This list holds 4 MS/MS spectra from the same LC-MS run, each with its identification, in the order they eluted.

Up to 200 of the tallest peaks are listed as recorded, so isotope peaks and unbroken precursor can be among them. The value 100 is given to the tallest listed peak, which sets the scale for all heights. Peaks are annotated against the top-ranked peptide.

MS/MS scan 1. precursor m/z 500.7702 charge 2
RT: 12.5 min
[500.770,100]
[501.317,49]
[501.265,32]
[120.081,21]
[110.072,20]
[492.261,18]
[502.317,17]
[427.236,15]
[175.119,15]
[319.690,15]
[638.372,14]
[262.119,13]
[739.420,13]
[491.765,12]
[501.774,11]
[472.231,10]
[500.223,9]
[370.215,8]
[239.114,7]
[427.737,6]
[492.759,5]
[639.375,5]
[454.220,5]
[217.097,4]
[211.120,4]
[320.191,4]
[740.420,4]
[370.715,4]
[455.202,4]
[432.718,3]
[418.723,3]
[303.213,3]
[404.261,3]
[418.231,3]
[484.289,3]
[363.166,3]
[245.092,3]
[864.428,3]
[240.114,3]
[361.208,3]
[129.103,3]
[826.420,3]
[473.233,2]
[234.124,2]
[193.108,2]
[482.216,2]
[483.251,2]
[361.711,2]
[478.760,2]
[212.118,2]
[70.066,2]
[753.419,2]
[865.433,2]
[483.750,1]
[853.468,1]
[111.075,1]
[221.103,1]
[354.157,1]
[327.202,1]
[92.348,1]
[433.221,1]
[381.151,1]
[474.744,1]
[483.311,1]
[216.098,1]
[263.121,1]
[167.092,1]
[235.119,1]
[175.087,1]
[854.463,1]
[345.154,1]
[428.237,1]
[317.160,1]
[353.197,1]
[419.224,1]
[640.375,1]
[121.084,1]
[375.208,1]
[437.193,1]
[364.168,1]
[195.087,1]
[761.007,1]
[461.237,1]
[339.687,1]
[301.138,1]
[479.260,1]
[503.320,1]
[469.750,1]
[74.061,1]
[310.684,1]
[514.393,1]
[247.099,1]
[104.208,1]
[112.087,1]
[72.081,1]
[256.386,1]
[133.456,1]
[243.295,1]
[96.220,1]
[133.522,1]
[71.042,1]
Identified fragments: 175.119: y1 +R; 303.213: y2 +K; 404.261: y3 +T; 638.372: y5 +HP; 319.690: y5^2; 739.420: y6 +T; 370.215: y6^2; 853.468: y7 +N; 427.236: y7^2; 262.119: b2 +FN; 363.166: b3 +T; 826.420: b7; 484.289: y4-17; 310.684: y5-18^2; 361.208: y6-18^2; 418.231: y7-18^2; 418.723: y7-17^2; 245.092: b2-17; 345.154: b3-18; 482.216: b4-18; 234.124: a2; 491.765: precursor-18^2; 492.261: precursor-17^2; 500.770: precursor^2; 211.120: int. TH-28; 216.098: int. NT; 221.103: int. TH-18; 235.119: int. HP; 239.114: int. TH; 327.202: int. PTK; 70.066: imm(P); 74.061: imm(T); 110.072: imm(H); 112.087: imm(R-17); 120.081: imm(F); 111.075: imm(H)+i; 121.084: imm(F)+i; 263.121: b2+i; 320.191: y5^2+i; 361.711: y6-18^2+i; 364.168: b3+i; 370.715: y6^2+i; 419.224: y7-17^2+i; 427.737: y7^2+i; 428.237: y7^2+2i; 492.759: precursor-17^2+i; 639.375: y5+i; 640.375: y5+2i; 740.420: y6+i
Possible peptides: {"FNTHPTKR": "almost certain, 98%"}
Mods: none
Formula: C44H69N15O12
Precursor mass error: +0.8 ppm
Intensity explained: 65%
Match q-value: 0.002
Order not fixed by the main ion series: H4-P5

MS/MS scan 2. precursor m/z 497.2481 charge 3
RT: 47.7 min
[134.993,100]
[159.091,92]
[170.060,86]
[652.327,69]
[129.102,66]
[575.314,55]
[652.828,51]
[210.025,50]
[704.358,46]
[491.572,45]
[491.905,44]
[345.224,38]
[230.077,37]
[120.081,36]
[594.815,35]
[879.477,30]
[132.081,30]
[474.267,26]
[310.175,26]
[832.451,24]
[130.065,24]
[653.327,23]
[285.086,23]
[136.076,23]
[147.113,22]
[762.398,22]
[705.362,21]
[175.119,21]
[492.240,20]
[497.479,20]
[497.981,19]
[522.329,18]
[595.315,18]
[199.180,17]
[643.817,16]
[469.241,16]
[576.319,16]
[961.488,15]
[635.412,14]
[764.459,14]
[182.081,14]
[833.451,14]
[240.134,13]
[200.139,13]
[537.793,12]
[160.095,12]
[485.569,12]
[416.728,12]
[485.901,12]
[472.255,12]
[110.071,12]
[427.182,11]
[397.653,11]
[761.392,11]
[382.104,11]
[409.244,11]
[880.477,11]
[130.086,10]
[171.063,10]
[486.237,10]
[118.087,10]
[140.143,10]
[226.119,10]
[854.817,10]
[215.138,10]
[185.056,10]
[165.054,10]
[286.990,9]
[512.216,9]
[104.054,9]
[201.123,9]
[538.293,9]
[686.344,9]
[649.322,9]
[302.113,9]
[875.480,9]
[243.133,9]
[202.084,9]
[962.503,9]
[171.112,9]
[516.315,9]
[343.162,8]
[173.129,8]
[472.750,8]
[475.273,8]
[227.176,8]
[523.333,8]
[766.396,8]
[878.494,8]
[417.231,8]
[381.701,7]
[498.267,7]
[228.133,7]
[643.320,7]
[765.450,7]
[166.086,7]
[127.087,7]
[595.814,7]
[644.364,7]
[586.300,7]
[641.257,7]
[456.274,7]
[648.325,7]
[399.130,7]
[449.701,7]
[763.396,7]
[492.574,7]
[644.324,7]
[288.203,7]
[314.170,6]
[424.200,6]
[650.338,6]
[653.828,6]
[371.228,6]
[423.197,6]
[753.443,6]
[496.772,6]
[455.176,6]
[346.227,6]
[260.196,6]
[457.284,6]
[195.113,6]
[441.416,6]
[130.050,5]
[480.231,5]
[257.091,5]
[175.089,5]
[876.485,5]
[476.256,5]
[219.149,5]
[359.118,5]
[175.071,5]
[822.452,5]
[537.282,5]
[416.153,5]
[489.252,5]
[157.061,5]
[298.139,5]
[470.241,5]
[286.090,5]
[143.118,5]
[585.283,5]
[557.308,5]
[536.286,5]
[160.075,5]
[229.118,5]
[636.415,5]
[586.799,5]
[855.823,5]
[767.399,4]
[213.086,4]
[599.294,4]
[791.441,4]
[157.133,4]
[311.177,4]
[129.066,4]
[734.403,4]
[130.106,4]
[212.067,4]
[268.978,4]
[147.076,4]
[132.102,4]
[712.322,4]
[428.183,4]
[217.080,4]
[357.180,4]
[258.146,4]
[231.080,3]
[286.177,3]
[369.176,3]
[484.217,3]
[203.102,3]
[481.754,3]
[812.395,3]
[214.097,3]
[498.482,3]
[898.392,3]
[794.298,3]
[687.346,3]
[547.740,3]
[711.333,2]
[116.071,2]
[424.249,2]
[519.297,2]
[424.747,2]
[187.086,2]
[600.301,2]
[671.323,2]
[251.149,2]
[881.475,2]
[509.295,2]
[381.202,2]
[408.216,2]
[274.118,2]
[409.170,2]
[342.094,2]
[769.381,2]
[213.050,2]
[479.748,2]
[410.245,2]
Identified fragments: 175.119: y1 +R; 288.203: y2 +L; 345.224: y3 +G; 474.267: y4 +E; 575.314: y5 +T; 704.358: y6 +E; 832.451: y7 +K; 416.728: y7^2; 961.488: y8 +E; 537.793: y9^2 +L; 594.815: y10^2 +N; 652.327: y11^2 +D; 302.113: b2 +WD; 416.153: b3 +N; 557.308: y5-18; 686.344: y6-18; 408.216: y7-17^2; 586.300: y10-17^2; 643.320: y11-18^2; 643.817: y11-17^2; 399.130: b3-17; 512.216: b4-17; 641.257: b5-17; 898.392: b7-17; 449.701: b7-17^2; 274.118: a2; 491.572: precursor-17^3; 343.162: int. DNL; 371.228: int. LEK; 159.091: imm(W); 160.095: imm(W)+i; 346.227: y3+i; 417.231: y7^2+i; 475.273: y4+i; 491.905: precursor-17^3+i; 492.240: precursor-17^3+2i; 492.574: precursor-17^3+3i; 538.293: y9^2+i; 576.319: y5+i; 586.799: y10-17^2+i; 595.315: y10^2+i; 595.814: y10^2+2i; 644.324: y11-17^2+i; 652.828: y11^2+i; 653.327: y11^2+2i; 653.828: y11^2+3i; 687.346: y6-18+i; 705.362: y6+i; 833.451: y7+i
Possible peptides: {"WDNLEKETEGLR": "almost certain, 99%"}
Mods: none
Formula: C64H100N18O23
Precursor mass error: +1.1 ppm
Intensity explained: 38%
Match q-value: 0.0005
Order not fixed by the main ion series: none

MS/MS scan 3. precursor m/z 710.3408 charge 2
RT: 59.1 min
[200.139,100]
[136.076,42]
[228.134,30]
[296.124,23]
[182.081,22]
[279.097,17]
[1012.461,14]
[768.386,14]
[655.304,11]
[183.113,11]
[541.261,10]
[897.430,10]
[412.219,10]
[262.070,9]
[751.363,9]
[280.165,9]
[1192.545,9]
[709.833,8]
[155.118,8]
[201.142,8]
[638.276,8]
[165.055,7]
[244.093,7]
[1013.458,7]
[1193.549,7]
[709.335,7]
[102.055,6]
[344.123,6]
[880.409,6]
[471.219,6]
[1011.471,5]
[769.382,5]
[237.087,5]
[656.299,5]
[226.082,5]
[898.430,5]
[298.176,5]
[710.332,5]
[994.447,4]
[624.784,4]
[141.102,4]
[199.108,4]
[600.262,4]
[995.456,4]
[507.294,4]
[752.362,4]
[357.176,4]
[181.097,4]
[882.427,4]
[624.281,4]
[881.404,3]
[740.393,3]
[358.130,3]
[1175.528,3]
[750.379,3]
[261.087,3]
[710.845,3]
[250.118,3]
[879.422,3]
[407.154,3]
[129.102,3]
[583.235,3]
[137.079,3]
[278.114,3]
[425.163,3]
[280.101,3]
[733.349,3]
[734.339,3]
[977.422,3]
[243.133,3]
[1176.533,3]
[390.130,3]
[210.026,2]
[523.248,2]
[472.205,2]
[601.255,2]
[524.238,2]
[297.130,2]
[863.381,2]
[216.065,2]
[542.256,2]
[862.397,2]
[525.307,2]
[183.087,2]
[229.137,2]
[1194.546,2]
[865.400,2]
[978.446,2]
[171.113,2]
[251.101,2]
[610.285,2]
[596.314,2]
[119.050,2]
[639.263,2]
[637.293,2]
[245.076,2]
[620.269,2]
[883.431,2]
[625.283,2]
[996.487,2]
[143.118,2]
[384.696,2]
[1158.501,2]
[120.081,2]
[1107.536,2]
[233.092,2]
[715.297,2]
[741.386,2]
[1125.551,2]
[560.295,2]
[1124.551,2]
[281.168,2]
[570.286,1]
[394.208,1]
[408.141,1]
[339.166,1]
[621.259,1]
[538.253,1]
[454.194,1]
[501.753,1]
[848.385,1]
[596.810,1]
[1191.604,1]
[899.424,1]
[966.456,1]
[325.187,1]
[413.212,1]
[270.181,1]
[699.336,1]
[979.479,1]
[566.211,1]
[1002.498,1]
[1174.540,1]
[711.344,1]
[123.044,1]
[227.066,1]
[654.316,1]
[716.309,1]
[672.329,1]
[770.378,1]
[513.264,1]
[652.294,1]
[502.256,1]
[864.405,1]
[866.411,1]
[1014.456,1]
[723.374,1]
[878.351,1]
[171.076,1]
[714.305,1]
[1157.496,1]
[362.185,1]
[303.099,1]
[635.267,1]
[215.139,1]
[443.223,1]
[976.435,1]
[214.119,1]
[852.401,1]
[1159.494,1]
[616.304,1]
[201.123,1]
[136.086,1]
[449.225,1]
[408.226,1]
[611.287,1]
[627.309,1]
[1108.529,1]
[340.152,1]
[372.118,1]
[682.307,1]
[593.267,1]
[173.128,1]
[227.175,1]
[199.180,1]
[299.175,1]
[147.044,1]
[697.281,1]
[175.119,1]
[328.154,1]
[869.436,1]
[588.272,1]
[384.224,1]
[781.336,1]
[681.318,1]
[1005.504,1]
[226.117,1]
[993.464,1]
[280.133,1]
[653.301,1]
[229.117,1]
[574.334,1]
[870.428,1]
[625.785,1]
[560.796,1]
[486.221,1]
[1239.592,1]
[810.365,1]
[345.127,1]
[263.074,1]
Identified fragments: 182.081: y1 +Y; 296.124: y2 +N; 425.163: y3 +E; 538.253: y4 +L; 652.294: y5 +N; 781.336: y6 +E; 994.447: y8 +VN; 1192.545: y10 +PT; 228.134: b2 +NI; 325.187: b3 +P; 525.307: b5 +TV; 768.386: b7 +NE; 882.427: b8 +N; 1124.551: b10 +LE; 278.114: y2-18; 279.097: y2-17; 407.154: y3-18; 408.141: y3-17; 635.267: y5-17; 878.351: y7-17; 976.435: y8-18; 977.422: y8-17; 1174.540: y10-18; 1175.528: y10-17; 408.226: b4-18; 507.294: b5-18; 750.379: b7-18; 751.363: b7-17; 865.400: b8-17; 1107.536: b10-17; 200.139: a2; 740.393: a7; 171.113: int. PT-28; 173.128: int. TV-28; 181.097: int. PT-18; 183.113: int. TV-18; 199.108: int. PT; 201.123: int. TV; 214.119: int. VN; 215.139: int. LE-28; 226.082: int. NE-18; 243.133: int. LE; 244.093: int. NE; 280.165: int. PTV-18; 298.176: int. PTV; 339.166: int. ENL-18; 357.176: int. ENL; 412.219: int. PTVN; 471.219: int. NENL; 486.221: int. ENLE; 541.261: int. PTVNE; 655.304: int. PTVNEN; 102.055: imm(E); 136.076: imm(Y); 137.079: imm(Y)+i; 183.087: y1+i; 201.142: a2+i; 229.137: b2+i; 280.101: y2-17+i; 281.168: int. PTV-18+i; 297.130: y2+i; 653.301: y5+i; 752.362: b7-17+i; 883.431: b8+i; 995.456: y8+i; 1125.551: b10+i; 1176.533: y10-17+i; 1193.549: y10+i; 1194.546: y10+2i
Possible peptides: {"NIPTVNENLENY": "almost certain, 99%"}
Mods: none
Formula: C61H94N16O23
Precursor mass error: -0.5 ppm
Intensity explained: 61%
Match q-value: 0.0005
Order not fixed by the main ion series: N1-I2

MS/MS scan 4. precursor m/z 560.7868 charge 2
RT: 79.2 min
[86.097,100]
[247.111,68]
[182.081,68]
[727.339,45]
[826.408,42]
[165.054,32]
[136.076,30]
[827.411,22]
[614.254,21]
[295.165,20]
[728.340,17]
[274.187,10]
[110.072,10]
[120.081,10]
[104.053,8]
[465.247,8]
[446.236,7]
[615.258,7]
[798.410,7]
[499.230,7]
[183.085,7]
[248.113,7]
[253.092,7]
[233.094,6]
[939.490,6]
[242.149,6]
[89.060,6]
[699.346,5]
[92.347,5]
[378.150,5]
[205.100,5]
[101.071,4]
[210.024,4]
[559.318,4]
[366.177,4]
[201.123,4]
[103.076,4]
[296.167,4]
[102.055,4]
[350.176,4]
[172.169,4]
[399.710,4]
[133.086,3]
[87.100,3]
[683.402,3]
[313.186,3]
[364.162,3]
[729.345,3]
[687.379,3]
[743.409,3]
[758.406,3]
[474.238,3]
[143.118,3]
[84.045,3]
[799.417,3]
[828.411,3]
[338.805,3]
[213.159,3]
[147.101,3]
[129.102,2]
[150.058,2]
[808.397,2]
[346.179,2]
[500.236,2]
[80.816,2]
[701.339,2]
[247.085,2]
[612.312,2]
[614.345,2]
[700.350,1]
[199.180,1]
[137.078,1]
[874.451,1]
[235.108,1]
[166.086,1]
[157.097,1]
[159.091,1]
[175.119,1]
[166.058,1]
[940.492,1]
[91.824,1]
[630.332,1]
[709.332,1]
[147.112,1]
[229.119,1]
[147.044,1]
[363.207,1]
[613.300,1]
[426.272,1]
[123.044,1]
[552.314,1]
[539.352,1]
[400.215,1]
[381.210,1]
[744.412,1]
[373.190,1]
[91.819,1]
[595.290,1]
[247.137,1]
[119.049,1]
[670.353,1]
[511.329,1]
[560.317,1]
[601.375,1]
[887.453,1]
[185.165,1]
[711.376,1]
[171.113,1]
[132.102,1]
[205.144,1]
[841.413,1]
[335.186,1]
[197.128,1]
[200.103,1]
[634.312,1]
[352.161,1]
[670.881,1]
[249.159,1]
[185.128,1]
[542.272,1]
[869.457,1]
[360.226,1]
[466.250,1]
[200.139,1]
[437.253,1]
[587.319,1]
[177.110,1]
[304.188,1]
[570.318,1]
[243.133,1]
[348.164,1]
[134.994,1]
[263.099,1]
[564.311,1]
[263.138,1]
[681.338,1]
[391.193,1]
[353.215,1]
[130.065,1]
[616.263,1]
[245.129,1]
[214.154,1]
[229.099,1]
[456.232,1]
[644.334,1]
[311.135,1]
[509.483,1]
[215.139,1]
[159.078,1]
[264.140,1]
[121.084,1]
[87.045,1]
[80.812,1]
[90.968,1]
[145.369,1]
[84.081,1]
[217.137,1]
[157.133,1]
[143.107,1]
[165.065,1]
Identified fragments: 150.058: y1 +M; 247.111: y2 +P; 378.150: y3 +M; 233.094: b2 +TM; 346.179: b3 +L; 474.238: b4 +Q; 587.319: b5 +I; 743.409: b7 +GV; 874.451: b8 +M; 229.099: y2-18; 205.100: a2; 373.190: int. MLQ; 84.045: imm(Q-17); 86.097: imm(L/I); 101.071: imm(Q); 104.053: imm(M); 87.100: imm(L/I)+i; 248.113: y2+i; 744.412: b7+i
Possible peptides: {"TMLQIGVMPM": "highly likely, 90%"}
Mods: none
Formula: C48H85N11O13S3
Precursor mass error: +8.9 ppm
Intensity explained: 28%
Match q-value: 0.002
Order not fixed by the main ion series: T1-M2, G6-V7

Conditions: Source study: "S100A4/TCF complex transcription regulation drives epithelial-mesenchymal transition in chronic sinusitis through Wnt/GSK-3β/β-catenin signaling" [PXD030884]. Organism(s): Homo sapiens. The protease here was trypsin. Instrument: Q Exactive HF (fragmentation by HCD).